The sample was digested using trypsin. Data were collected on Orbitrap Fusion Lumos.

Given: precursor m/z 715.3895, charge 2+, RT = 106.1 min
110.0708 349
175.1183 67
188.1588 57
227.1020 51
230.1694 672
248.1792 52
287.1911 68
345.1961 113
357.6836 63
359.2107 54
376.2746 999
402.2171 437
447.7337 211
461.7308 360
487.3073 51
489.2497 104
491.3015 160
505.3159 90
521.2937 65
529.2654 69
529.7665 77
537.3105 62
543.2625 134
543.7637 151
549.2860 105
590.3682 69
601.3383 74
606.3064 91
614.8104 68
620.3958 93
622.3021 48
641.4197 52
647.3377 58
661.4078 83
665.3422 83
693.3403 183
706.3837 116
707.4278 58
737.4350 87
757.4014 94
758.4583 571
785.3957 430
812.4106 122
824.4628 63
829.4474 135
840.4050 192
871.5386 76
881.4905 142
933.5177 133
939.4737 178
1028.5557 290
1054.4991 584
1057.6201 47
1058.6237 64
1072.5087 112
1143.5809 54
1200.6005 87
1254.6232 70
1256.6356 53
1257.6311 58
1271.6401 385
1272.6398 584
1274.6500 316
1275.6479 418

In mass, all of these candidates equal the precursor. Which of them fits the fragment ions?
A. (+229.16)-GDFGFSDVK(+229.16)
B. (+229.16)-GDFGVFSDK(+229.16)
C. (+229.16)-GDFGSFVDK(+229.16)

Option C.

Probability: 0.99
Ions assigned: 376.2746 -> y1, 491.3015 -> y2, 590.3682 -> y3, 737.4350 -> y4, 824.4628 -> y5, 881.4905 -> y6, 1028.5557 -> y7, 1143.5809 -> y8, 287.1911 -> b1, 402.2171 -> b2, 549.2860 -> b3, 606.3064 -> b4, 693.3403 -> b5, 840.4050 -> b6, 939.4737 -> b7, 1054.4991 -> b8, 521.2937 -> a3, 665.3422 -> a5, 812.4106 -> a6, 706.3837 -> precursor-H2O++, 230.1694 -> intact tag